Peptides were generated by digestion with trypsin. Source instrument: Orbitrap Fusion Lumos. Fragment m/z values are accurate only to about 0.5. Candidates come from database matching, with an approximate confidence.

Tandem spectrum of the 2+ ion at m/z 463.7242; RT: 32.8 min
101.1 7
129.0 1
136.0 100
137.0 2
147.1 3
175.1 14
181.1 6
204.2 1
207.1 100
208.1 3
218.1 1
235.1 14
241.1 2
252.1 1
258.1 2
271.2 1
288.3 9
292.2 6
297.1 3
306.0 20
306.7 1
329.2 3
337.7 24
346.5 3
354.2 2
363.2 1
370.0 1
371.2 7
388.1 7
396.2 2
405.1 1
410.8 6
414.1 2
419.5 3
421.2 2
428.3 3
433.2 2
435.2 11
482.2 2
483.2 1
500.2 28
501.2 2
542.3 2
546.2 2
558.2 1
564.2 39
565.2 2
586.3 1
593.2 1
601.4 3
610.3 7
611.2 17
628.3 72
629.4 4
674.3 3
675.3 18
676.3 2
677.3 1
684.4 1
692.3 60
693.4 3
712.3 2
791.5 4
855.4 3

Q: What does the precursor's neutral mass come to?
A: The calculation (m/z − 1.00728) × 2 returns 925.434 Da.

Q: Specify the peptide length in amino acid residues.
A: 7 residues.

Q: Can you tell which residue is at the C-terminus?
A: Arginine, R.

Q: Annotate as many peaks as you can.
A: 136.0 (Y immonium), 207.1 (a_2), 692.3 (y_5), 564.2 (y_4), 337.7 (y_5-H2O++), 675.3 (y_5-NH3), 611.2 (a_5), 235.1 (b_2), 175.1 (y_1), 435.2 (y_3), 288.3 (y_2), 674.3 (y_5-H2O), 428.3 (y_6++), 693.4 (y_5 M+1), 855.4 (y_6), 546.2 (y_4-H2O), 565.2 (y_4 M+1), 676.3 (y_5-NH3 M+1)

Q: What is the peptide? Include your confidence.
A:
  AYQEM(+15.99)LR, 99%

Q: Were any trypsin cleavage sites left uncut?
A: Zero.

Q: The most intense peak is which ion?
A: m/z 136.0 is identified as Y immonium, representing the immonium ion of tyrosine.

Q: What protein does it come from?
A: Uncharacterized protein (SPN3US_0053, G5DEE6), residues 169 to 175.